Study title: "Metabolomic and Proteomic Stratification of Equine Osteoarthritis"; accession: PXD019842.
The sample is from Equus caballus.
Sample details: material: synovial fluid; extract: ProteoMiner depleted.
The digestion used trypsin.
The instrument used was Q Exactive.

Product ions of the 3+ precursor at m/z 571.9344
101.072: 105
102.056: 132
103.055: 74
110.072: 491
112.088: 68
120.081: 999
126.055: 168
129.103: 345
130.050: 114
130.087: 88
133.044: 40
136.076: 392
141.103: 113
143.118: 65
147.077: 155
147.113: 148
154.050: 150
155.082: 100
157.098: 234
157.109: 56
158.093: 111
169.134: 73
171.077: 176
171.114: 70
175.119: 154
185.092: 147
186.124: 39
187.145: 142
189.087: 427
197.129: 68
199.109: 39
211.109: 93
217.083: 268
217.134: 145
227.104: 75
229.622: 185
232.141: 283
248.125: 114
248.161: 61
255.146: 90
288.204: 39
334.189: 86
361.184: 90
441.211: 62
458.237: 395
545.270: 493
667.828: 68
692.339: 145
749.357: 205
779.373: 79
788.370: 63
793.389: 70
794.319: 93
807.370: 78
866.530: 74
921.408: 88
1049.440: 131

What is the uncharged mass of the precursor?
Result 1712.781 Da; calc: (m/z − 1.00728) × 3.

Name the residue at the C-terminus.
The residue is arginine (R).

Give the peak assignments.
102.056 immonium E
112.088 immonium R-NH3
120.081 immonium F
129.103 GV-CO internal
136.076 immonium Y
157.098 GV internal
157.109 y1-H2O
158.093 y1-NH3
175.119 y1
185.092 SP internal
189.087 a2
199.109 PE-CO internal
217.083 b2
227.104 PE internal
229.622 y4 2+
232.141 y2
361.184 y3
441.211 y4-NH3
458.237 y4
545.270 y5
667.828 y12 2+
692.339 y6
749.357 y13 2+
779.373 a7
793.389 y7
807.370 b7
921.408 b8

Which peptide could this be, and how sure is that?
SEYDRGVNTFSPEGR (99%)

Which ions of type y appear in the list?
y1, y2, y3, y4, y5, y6, y7, y12 and y13.

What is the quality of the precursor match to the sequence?
That is an error of +3.5 ppm, since the calculated m/z is 571.9324.